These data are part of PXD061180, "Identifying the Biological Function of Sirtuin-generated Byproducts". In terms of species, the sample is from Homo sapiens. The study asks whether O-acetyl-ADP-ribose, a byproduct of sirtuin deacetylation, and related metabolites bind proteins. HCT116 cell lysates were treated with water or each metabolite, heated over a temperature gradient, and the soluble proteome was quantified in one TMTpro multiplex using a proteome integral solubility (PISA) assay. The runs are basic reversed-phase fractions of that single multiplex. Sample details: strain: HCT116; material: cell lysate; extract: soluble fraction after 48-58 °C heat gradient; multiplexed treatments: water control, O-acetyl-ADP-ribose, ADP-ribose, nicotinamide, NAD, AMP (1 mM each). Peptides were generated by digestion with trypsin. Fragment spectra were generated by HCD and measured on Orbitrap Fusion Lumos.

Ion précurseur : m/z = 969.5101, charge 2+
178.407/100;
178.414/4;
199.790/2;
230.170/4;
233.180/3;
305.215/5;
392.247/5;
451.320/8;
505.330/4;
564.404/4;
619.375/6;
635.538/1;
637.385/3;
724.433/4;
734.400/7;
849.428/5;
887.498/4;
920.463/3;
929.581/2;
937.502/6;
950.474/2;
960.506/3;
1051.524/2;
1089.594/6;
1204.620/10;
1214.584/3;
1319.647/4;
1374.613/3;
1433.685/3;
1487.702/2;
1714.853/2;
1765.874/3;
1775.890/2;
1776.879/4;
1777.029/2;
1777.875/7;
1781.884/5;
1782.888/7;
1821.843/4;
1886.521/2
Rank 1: [TMTpro]-SINN[Deamidated]DTTYC[Carbamidomethyl]IK[TMTpro] - 0.99
Modified residues: a TMTpro tag on the N-terminus, deamidation on N4, carbamidomethylation on C9 and a TMTpro tag on K11; Precursor mass error: -0.2 ppm; Cleavages seen: 10 of 10; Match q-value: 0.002; From protein: Endoribonuclease LACTB2 (LACTB2, Q53H82); Location: 92-102; Order not fixed by the main ion series: none
Ions assigned:
ion	m/z
y1	451.320
y2	564.404
y3	724.433
y4	887.498
y6	1089.594
y7	1204.620
y8	1319.647
y9	1433.685
b1	392.247
b2	505.330
b3	619.375
b4	734.400
b5	849.428
b6	950.474
b7	1051.524
b8	1214.584
b9	1374.613
b10	1487.702
precursor-H2O++	960.506
cleaved tag	305.215